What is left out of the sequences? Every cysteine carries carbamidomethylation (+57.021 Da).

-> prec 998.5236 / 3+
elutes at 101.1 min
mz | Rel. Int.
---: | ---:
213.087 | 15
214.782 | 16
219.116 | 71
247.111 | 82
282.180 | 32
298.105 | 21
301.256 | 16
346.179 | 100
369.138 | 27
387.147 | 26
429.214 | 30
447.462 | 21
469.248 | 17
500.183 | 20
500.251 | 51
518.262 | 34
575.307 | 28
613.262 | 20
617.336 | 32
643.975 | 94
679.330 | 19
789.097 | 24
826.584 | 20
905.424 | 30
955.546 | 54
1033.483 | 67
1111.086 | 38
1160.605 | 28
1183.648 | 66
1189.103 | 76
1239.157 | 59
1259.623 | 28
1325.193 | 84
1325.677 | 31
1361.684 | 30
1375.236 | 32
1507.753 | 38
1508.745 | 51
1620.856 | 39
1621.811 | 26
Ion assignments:
y8	905.424
y10 +GA	1033.483
y12 +LL	1259.623
y14 +FT	1507.753
y15 +I	1620.856
y21^2	1111.086
y22^2 +V	1160.605
y23^2 +G	1189.103
b2 +M(+15.99)V	247.111
b3 +V	346.179
b5 +TA	518.262
b6 +V	617.336
b3-CH4SO	282.180
b4-H2O	429.214
b5-H2O	500.251
a2	219.116
y14+i	1508.745
Best candidate: M(+15.99)VVTAVGVNSQTGIIFTLLGAGGEEEEKK
Match confidence: 90%
PTMs: oxidation on M1
Elemental formula: C130H217N33O45S
Mass error: +2.1 ppm
Intensity explained: 52%
Bonds covered: 11 of 28
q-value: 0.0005
Measured neutral mass: 2992.549 Da
Order taken from the database: M1-V2, T4-A5, N9-I14, F16-T17, G20-A21, G22-K29

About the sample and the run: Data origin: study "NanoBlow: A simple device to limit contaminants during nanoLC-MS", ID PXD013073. The analysed material came from Mus musculus. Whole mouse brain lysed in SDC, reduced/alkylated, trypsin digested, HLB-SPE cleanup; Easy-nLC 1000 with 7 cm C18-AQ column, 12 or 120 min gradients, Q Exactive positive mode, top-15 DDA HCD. Conditions of this sample: material: brain tryptic digest; dose: 100 ng peptide injected. Protein digestion was performed with trypsin. Spectra from Q Exactive, fragmentation method HCD.